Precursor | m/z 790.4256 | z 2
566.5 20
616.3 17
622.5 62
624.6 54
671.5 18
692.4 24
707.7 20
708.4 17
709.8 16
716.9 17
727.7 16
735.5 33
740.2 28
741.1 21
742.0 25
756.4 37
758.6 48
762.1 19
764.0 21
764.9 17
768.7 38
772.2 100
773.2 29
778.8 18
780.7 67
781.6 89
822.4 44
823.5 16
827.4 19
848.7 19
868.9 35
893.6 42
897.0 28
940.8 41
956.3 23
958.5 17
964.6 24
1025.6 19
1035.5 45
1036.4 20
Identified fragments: precursor-H2O^2 at 781.6, y5 at 622.5, b9 at 758.6, y10 at 1035.5, y7 at 822.4, y8 at 893.6, y6 at 735.5, y9 at 964.6, y10 iso1 at 1036.4, b11 at 958.5, b7 at 616.3, y7 iso1 at 823.5
Sequences that fit: {"ISSGTVAAASLGQVYR": "probable"}
Elemental formula: C68H114N20O23 | Error: +0.0 ppm | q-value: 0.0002 | Taxon: Ceratopteris richardii | Observed mass: 1578.837 Da | Residues whose order the peaks leave open: I1-V6, G12-R16

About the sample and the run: Sampled organism(s): Ceratopteris richardii. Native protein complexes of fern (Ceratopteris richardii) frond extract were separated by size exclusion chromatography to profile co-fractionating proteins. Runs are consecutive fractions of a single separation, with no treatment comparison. Sample details: run type: fraction series; material: frond extract; extract: native extract, size exclusion chromatography. Peptides were produced with trypsin as the protease. Source instrument: Orbitrap Fusion. MS2 resolution: low (0.5 m/z tolerance).